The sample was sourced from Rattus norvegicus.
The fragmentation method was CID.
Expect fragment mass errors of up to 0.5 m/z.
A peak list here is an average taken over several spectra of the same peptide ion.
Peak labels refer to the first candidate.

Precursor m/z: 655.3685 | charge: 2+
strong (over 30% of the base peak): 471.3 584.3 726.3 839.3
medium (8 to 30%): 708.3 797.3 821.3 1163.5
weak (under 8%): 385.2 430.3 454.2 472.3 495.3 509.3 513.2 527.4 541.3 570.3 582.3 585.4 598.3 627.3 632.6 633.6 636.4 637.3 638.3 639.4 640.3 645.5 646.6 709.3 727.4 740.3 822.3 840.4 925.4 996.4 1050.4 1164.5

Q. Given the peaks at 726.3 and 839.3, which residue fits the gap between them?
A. The observed gap, 113.0, agrees with the residue mass of leucine or isoleucine (L/I), 113.1.

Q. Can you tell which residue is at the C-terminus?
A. Lysine (K).

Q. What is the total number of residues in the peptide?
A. Length: 11 residues.

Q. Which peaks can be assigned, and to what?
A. 471.3 (y4) | 472.3 (y4 iso1) | 584.3 (y5) | 585.4 (y5 iso1) | 708.3 (b6-H2O) | 726.3 (b6) | 727.4 (b6 iso1) | 821.3 (b7-H2O) | 839.3 (b7) | 840.4 (b7 iso1) | 1050.4 (b9) | 1163.5 (b10) | 1164.5 (b10 iso1)

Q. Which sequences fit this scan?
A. LC(cam)QPQVLPNLK (secure, 99%)